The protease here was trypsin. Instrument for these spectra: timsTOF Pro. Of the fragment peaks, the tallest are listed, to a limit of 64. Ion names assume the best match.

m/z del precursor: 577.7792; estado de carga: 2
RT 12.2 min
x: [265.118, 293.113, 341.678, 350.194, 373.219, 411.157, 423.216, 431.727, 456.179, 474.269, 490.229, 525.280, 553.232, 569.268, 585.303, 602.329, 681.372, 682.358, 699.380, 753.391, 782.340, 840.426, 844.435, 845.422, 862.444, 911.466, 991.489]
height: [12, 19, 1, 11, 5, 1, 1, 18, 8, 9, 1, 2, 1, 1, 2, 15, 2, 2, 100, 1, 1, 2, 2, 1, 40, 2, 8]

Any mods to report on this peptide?
No, none.

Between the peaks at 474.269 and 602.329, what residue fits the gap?
Peak-to-peak difference 128.060; matches glutamine (Q), residue mass 128.059.

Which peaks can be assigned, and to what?
mz,ion
265.118,a2
293.113,b2
341.678,y6-NH3 2+
350.194,y6 2+
373.219,y3
423.216,y7-NH3 2+
431.727,y7 2+
456.179,b3
474.269,y4
490.229,YPQT internal
553.232,b4
569.268,precursor-NH3 2+
585.303,y5-NH3
602.329,y5
681.372,y6-H2O
682.358,y6-NH3
699.380,y6
782.340,b6
844.435,y7-H2O
845.422,y7-NH3
862.444,y7
991.489,y8

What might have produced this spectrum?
{"YEYPQTPTR": "99%"}

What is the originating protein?
GH16 domain-containing protein (C5L36_0B04290, A0A2U9R235, Pichia kudriavzevii), residues 237 to 245; number of other genes with the same peptide: 3.

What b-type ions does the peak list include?
b2, b3, b4 and b6.

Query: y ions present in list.
y3, y4, y5, y6, y7 and y8.